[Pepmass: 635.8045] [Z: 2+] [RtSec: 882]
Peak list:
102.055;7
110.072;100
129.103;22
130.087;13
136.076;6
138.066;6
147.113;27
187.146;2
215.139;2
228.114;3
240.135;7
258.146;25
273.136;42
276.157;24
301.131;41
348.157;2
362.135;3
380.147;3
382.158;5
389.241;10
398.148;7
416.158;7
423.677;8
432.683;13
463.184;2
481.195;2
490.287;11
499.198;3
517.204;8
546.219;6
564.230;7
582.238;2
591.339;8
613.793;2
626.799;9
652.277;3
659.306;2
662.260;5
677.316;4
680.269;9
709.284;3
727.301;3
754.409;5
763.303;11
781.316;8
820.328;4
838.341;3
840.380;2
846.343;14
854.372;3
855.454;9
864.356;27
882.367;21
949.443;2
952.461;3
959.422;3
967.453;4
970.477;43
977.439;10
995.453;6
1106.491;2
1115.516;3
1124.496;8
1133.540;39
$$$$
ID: HYDTYTTIEK [very high, 99%]
Mods: none
Mass error: +5.3 ppm
Intensity explained: 87%
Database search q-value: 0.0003
Observed mass: 1269.594 Da
Peak assignments: 102.055 imm. E, 110.072 imm. H, 129.103 y1-H2O, 130.087 y1-NH3, 136.076 imm. Y, 147.113 y1, 187.146 internal-TI-CO, 215.139 internal-TI, 258.146 y2-H2O, 273.136 a2, 276.157 y2, 301.131 b2, 362.135 internal-YDT-H2O, 380.147 internal-YDT, 382.158 b6-H2O++, 389.241 y3, 398.148 b3-H2O, 416.158 b3, 432.683 b7-H2O++, 481.195 internal-DTYT, 490.287 y4, 499.198 b4-H2O, 517.204 b4, 591.339 y5, 626.799 p-H2O++, 652.277 a5, 662.260 b5-H2O, 680.269 b5, 754.409 y6, 763.303 b6-H2O, 781.316 b6, 854.372 a7, 855.454 y7, 864.356 b7-H2O, 882.367 b7, 952.461 y8-H2O, 967.453 a8, 970.477 y8, 977.439 b8-H2O, 995.453 b8, 1106.491 b9-H2O, 1124.496 b9, 1133.540 y9

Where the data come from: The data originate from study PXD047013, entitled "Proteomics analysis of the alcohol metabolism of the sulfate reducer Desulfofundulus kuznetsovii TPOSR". Organism of origin: Desulfofundulus sp. TPOSR. Cleavage enzyme: trypsin. The mass spectrometer used was Orbitrap Exploris 480, with HCD as the fragmentation method.